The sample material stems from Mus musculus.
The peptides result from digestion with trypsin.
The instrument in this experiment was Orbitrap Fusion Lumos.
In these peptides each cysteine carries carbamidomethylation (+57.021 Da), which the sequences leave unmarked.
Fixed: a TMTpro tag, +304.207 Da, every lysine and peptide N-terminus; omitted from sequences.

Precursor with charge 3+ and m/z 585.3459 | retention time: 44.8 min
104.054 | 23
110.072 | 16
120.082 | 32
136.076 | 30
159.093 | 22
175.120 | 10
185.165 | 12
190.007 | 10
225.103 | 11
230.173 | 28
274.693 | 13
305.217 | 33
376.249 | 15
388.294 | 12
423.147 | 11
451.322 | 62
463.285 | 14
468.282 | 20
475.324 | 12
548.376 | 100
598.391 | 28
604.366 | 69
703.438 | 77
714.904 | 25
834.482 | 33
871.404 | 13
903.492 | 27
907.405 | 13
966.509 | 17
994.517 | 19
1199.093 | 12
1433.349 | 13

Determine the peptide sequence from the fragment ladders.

With m/z 585.3459 and charge 3+, the precursor has a neutral mass of 1753.016 Da.

Start at 1.007 (a proton) and follow the b series from the N-terminus:
b1 376.249: +375.242 = A with the terminal +304.21
b2 475.324: +99.075 = V
b3 604.366: +129.042 = E
b4 703.438: +99.072 = V
b5 834.482: +131.044 = M
b6 994.517: +160.035 = C(+57.02)
Between the last b ion and the whole peptide (MH+ - H2O): 741.50 = unidentified residues

These singly charged ions give only part of the sequence: AVEVMC[741.50 Da].

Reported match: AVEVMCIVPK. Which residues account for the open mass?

The gap of 741.50 is IVPK[+304.2071], calculated 741.507.
Its calculated mass is 1753.013 Da, and the precursor gives 1753.016.

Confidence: confident, 99%
Fragment assignments: 451.322 [y1]; 548.376 [y2]; 274.693 [y2^2]; 376.249 [b1]; 475.324 [b2]; 604.366 [b3]; 703.438 [b4]; 834.482 [b5]; 994.517 [b6]; 104.054 [immonium M]; 305.217 [whole tag]